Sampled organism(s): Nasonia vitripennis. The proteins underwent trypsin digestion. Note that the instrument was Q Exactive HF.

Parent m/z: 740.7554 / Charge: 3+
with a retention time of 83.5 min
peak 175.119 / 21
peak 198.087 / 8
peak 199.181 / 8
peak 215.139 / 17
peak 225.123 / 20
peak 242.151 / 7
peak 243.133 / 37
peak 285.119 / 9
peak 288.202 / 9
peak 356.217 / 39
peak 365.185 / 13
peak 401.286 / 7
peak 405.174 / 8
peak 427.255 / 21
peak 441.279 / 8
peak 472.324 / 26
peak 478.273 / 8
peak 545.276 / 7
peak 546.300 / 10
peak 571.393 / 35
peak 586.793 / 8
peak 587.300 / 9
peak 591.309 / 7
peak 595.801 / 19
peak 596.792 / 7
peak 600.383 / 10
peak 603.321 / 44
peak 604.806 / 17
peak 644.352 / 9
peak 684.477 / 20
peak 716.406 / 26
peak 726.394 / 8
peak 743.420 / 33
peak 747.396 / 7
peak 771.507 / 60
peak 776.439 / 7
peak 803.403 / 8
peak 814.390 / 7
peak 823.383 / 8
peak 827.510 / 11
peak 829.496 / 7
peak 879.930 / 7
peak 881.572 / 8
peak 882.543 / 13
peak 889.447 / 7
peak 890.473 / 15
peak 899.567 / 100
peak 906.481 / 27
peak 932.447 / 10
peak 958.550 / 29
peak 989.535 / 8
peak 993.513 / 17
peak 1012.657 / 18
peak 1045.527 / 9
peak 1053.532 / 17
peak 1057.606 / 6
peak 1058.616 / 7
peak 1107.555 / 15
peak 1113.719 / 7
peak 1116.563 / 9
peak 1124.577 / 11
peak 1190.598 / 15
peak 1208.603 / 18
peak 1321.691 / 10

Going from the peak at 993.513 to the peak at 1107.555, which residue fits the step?
The gap is 114.042, which matches asparagine (N), residue mass 114.043.

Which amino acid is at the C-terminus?
Arginine (R)

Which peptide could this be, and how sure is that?
QYRPVVYSNTIQSLVAILR, near certain

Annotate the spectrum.
| m/z | ion |
|---|---|
| 175.119 | y1 |
| 215.139 | internal-TI |
| 242.151 | internal-IQ |
| 288.202 | y2 |
| 401.286 | y3 |
| 441.279 | y8-18(2+) |
| 472.324 | y4 |
| 571.393 | y5 |
| 595.801 | b10-18(2+) |
| 604.806 | b10(2+) |
| 644.352 | b5 |
| 684.477 | y6 |
| 726.394 | b6-17 |
| 743.420 | b6 |
| 771.507 | y7 |
| 882.543 | y8-17 |
| 899.567 | y8 |
| 906.481 | b7 |
| 993.513 | b8 |
| 1012.657 | y9 |
| 1107.555 | b9 |
| 1190.598 | b10-18 |
| 1208.603 | b10 |
| 1321.691 | b11 |

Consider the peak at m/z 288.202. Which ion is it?
m/z 288.202 represents y2, namely the last 2 residues (LR), charge 1+.

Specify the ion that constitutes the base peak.
At m/z 899.567: y8, corresponding to the last 8 residues (QSLVAILR), charge 1+.

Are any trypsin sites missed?
None were missed.